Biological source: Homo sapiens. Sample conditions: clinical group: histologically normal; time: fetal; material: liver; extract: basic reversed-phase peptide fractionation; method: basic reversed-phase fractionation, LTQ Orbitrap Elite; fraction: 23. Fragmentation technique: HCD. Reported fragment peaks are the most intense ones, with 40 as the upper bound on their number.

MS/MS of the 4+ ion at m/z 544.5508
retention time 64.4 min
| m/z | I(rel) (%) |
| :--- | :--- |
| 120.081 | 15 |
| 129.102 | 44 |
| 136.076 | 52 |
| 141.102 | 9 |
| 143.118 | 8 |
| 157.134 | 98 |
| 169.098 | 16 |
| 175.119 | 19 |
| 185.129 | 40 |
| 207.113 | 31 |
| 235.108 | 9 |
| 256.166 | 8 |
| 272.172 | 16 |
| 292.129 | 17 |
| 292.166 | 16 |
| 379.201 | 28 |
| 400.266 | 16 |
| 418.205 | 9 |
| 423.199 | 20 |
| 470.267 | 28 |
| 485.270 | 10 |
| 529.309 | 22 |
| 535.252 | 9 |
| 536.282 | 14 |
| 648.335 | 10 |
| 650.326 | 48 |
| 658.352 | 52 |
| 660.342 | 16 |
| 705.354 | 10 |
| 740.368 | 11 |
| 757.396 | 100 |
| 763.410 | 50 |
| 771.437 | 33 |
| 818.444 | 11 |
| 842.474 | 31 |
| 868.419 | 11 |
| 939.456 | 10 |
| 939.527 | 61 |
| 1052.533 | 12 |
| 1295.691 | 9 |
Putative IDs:
1. ALAYGIYKQDLPALEEKPR, very high, 99%
Chemical formula: C100H159N25O29; Calculated mass: 2174.1736 Da; Precursor mass error: +0.2 ppm; Taxon: Homo sapiens
Ion assignments:
- imm. Y, 136.08
- int(PA-28), 141.10
- a2, 157.13
- int(PA), 169.10
- y1, 175.12
- b2, 185.13
- int(AY-28), 207.11
- int(AY), 235.11
- b3, 256.17
- y2, 272.17
- int(AYG), 292.13
- int(YK), 292.17
- y3, 400.27
- y8^2+, 470.27
- int(KQDL), 485.27
- y4, 529.31
- int(YKQD), 535.25
- y5, 658.35
- y6, 771.44
- y7, 842.47
- y8, 939.53
- y11, 1295.69